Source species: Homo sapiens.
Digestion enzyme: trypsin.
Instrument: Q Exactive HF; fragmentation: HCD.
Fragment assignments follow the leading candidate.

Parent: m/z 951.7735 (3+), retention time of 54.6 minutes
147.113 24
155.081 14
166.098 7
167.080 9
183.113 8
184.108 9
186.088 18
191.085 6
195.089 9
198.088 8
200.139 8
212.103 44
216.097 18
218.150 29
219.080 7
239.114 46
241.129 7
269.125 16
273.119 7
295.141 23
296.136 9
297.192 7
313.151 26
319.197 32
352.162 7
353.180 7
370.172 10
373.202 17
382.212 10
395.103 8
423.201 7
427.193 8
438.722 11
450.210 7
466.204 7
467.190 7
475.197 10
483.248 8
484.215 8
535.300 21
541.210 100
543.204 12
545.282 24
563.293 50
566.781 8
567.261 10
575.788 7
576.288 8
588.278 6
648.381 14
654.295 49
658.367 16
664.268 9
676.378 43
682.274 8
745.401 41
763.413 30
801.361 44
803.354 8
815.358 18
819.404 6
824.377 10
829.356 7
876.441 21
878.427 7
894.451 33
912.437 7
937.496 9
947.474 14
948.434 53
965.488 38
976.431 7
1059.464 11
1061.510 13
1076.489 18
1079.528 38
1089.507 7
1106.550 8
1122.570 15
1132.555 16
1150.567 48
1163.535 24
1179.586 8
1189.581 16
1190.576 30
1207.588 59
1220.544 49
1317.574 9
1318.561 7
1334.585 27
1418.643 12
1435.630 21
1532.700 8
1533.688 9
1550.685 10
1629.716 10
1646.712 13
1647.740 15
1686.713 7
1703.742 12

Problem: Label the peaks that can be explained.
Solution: 147.113 (y1 +K); 218.150 (y2 +A); 319.197 (y3 +T); 541.210 (y4 +C(cys)); 654.295 (y5 +I); 801.361 (y6 +F); 948.434 (y7 +F); 1076.489 (y8 +Q); 1220.544 (y10 +GS); 1334.585 (y11 +N); 1435.630 (y12 +T); 1703.742 (y15 +GPN); 239.114 (b2 +HT); 296.136 (b3 +G); 450.210 (b5 +PG); 563.293 (b6 +I); 676.378 (b7 +L); 763.413 (b8 +S); 382.212 (b8++); 894.451 (b9 +M); 965.488 (b10 +A); 483.248 (b10++); 1079.528 (b11 +N); 1150.567 (b12 +A); 575.788 (b12++); 1207.588 (b13 +G); 200.139 (y2-H2O); 466.204 (y7-NH3++); 1059.464 (y8-NH3); 1629.716 (y14-NH3); 815.358 (y14-NH3++); 1686.713 (y15-NH3); 545.282 (b6-H2O); 658.367 (b7-H2O); 745.401 (b8-H2O); 373.202 (b8-H2O++); 876.441 (b9-H2O); 438.722 (b9-H2O++); 947.474 (b10-H2O); 1061.510 (b11-H2O); 1132.555 (b12-H2O); 566.781 (b12-H2O++); 1189.581 (b13-H2O); 535.300 (a6); 648.381 (a7); 937.496 (a10); 1122.570 (a12); 1179.586 (a13); 155.081 (internal GP); 184.108 (internal PN-CO); 186.088 (internal AN); 191.085 (internal SM-CO); 198.088 (internal NT-H2O); 212.103 (internal PN); 216.097 (internal NT); 219.080 (internal SM); 269.125 (internal GPN); 273.119 (internal TNG); 295.141 (internal FF); 313.151 (internal PNT); 370.172 (internal GPNT); 395.103 (internal C(cys)TA); 423.201 (internal QFF); 427.193 (internal PNTN); 484.215 (internal PNTNG); 576.288 (b12++ iso1)

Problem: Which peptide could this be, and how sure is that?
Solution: HTGPGILSMANAGPNTNGSQFFIC(cys)TAK
Chance of being right: 90%

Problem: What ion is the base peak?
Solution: Identity of m/z 541.210: y4 - the last 4 residues (CTAK), charge 1+.

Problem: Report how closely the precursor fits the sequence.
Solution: The computed m/z is 951.7754; the error is therefore -2.0 ppm.